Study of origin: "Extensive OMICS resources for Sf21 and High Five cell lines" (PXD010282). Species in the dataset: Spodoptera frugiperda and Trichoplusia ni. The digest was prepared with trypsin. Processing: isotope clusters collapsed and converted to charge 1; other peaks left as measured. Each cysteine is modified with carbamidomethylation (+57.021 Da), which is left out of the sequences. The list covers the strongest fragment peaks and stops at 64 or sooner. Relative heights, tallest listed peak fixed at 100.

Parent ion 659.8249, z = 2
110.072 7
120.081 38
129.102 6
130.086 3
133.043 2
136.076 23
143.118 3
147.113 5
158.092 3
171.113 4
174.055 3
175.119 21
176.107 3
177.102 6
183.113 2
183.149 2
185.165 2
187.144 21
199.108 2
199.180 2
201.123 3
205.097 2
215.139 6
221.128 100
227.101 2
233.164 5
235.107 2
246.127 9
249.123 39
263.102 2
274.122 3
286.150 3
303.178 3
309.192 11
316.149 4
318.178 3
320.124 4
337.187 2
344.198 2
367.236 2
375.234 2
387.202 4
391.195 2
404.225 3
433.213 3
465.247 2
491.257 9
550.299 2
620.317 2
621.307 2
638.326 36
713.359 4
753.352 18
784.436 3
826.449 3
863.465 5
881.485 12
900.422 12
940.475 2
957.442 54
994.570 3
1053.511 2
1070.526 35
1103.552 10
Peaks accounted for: 120.081 is imm(F); 143.118 is int(LG-CO); 158.092 is y1-NH3; 171.113 is int(LG); 175.119 is y1; 177.102 is int(GF-CO); 205.097 is int(GF); 221.128 is a2; 235.107 is int(FS); 249.123 is b2; 263.102 is int(FD); 286.150 is y2-NH3; 303.178 is y2; 318.178 is int(FLG); 320.124 is int(GFD); 344.198 is b3-H2O; 387.202 is y3-NH3; 404.225 is y3; 465.247 is int(FLGF); 491.257 is y4; 620.317 is y5-H2O; 638.326 is y5; 753.352 is y6; 900.422 is y7; 957.442 is y8; 1070.526 is y9
Ranking:
1) TFLGFDFSTQR: firm, 99%
Calculated monoisotopic mass: 1317.6354 Da | Mass error: -0.1 ppm | Intensity explained: 69% | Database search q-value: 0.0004 | Precursor neutral mass: 1317.635 Da | Order not shown by the fragments: T1-F2